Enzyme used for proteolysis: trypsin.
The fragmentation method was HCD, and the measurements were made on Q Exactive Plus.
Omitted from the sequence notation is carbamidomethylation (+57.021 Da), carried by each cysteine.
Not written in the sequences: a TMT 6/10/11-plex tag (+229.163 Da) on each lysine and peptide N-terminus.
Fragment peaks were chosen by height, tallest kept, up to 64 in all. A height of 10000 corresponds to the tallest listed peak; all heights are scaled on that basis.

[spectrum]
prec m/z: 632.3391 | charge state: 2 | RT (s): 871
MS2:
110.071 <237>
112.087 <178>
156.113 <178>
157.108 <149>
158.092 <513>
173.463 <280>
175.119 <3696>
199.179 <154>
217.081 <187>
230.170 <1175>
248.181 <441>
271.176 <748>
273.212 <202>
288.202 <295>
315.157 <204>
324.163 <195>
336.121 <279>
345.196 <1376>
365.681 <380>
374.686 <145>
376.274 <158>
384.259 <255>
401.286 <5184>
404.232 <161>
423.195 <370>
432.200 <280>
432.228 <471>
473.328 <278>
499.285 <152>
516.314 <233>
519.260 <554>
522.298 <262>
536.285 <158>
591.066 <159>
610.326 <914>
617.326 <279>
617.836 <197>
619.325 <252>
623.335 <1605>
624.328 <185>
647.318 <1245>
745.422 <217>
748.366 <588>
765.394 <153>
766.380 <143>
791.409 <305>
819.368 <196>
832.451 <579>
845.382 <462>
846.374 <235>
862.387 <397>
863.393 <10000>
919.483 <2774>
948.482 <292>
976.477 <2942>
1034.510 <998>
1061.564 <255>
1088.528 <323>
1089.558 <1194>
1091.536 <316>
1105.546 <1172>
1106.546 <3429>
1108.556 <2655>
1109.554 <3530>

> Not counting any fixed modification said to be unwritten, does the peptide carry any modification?
No, none to report.

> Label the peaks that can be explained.
175.119 is y1 +R, 288.202 is y2 +L, 401.286 is y3 +L, 516.314 is y4 +D, 745.422 is y6 +QT, 832.451 is y7 +S, 919.483 is y8 +S, 345.196 is b1 +D, 432.228 is b2 +S, 519.260 is b3 +S, 647.318 is b4 +Q, 748.366 is b5 +T, 863.393 is b6 +D, 976.477 is b7 +L, 1089.558 is b8 +L, 157.108 is y1-H2O, 158.092 is y1-NH3, 271.176 is y2-NH3, 384.259 is y3-NH3, 499.285 is y4-NH3, 845.382 is b6-H2O, 846.374 is b6-NH3, 404.232 is a2, 619.325 is a4, 948.482 is a7, 1061.564 is a8, 623.335 is precursor-H2O^2, 217.081 is internal TD, 112.087 is imm R-NH3, 230.170 is cleaved tag

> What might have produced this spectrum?
DSSQTDLLR
Posterior probability: 99%
Close rivals: n/a

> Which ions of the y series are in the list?
y1, y2, y3, y4, y6, y7 and y8.

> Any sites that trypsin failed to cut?
Zero.